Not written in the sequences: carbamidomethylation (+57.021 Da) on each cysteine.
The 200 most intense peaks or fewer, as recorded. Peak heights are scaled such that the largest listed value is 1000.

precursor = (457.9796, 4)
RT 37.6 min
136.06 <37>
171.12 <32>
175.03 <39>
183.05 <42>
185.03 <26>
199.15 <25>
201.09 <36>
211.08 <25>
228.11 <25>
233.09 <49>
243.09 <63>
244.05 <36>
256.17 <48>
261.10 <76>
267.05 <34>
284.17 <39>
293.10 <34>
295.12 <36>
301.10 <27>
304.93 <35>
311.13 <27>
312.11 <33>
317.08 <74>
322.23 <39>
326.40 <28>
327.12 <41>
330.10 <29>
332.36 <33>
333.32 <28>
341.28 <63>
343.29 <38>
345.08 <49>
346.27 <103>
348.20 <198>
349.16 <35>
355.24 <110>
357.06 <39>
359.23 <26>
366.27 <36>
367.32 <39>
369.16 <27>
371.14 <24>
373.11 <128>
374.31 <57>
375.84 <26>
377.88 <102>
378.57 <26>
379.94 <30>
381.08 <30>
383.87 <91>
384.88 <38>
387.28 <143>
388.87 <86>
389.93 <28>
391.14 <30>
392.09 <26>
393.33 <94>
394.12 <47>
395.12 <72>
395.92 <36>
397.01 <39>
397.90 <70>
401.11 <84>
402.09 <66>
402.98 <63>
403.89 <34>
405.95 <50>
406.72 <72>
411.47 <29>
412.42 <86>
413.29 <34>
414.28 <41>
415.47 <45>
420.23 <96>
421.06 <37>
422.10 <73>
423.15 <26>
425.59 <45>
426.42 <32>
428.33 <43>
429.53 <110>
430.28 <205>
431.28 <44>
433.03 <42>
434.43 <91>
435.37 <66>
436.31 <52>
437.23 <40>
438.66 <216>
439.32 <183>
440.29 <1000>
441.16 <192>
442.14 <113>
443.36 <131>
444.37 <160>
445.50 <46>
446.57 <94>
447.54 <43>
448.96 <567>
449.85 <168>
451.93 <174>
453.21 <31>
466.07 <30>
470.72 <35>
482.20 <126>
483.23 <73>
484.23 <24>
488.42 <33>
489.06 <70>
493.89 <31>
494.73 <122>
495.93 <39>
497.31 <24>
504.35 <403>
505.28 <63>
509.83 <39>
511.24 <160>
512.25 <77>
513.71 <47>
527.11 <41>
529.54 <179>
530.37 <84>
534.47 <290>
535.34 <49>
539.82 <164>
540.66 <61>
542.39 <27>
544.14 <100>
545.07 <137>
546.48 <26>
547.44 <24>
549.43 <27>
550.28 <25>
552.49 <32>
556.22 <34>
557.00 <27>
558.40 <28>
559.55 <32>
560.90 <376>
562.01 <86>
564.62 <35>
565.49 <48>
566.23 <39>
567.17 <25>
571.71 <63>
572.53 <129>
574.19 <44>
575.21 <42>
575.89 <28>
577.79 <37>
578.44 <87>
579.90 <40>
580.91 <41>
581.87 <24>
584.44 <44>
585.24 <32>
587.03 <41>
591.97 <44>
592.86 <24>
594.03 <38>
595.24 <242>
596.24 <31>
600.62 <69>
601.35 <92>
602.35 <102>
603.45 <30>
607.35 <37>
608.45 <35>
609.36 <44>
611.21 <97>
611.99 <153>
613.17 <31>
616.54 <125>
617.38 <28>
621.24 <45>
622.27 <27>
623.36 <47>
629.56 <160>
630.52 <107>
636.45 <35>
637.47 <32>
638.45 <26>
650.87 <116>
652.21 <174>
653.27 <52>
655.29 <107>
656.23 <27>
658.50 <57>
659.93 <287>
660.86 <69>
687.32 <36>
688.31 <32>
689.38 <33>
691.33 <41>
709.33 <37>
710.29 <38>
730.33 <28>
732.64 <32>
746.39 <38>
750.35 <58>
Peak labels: 482.20 -> y3 +CFR, 595.24 -> y4 +L, 652.21 -> y5 +G, 438.66 -> y7++ +SH, 504.35 -> y8++ +M, 560.90 -> y9++ +I, 611.21 -> y10++ +T, 659.93 -> y11++ +P, 440.29 -> y11+++, 348.20 -> b3 +PLH, 511.24 -> b4 +Y, 355.24 -> b6++ +PT, 596.24 -> y4 iso1, 653.27 -> y5 iso1
Sequence: PLHYPTIMSHGLCFR, probability 0.99
Matched intensity: 23% | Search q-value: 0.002 | Order taken from the database: P1-H3, S9-H10, C13-R15

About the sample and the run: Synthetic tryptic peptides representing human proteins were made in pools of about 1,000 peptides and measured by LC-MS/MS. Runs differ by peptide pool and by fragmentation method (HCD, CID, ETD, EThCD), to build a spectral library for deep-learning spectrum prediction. Experimental condition: run type: standard; material: synthetic tryptic peptide pool. Fragment spectra were generated by CID and measured on Orbitrap Fusion ETD. Low-resolution MS/MS; allow 0.5 m/z on fragment masses. The peptides are synthetic standards.